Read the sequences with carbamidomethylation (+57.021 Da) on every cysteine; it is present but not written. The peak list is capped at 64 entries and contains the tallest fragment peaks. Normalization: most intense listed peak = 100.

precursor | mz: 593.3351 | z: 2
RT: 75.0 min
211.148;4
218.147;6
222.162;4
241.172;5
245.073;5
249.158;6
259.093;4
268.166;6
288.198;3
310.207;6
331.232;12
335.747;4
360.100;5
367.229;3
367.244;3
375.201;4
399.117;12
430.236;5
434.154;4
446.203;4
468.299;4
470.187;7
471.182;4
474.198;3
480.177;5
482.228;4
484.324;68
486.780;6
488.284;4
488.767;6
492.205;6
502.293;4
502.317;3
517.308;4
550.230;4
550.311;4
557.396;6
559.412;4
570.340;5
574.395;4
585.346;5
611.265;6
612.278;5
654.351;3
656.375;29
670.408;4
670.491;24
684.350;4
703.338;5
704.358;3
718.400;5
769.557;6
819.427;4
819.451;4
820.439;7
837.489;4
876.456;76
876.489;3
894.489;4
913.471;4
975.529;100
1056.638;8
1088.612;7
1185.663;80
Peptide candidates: {"PIVGYGDPVLR": 0.99}
Modified residues: none
Calculated mass: 1184.6554 Da
Error: +0.2 ppm
Explained intensity: 58%
Bonds covered: 7 of 10
From protein: Peptide deformylase (def, A5FGV5)
Organism: Flavobacterium johnsoniae
Observed mass: 1184.656 Da
Peptide ends: one end was not made by the enzyme
Order taken from the database: G6-D7, P8-V9, L10-R11
Identified fragments: 211.148 (b2) | 288.198 (y2) | 310.207 (b3) | 367.229 (b4) | 484.324 (y4) | 656.375 (y6) | 819.427 (y7) | 876.456 (y8) | 975.529 (y9) | 1088.612 (y10) | 1185.663 (prec)

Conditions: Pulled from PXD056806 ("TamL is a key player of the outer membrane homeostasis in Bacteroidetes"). Species sampled: Flavobacterium johnsoniae. Outer membrane or OMV proteins digested by FASP with trypsin; nanoLC (C18 Aurora 25 cm, 60 min gradient) on timsTOF Pro with DDA-PASEF. Protease used: trypsin. Acquisition was done on timsTOF Pro.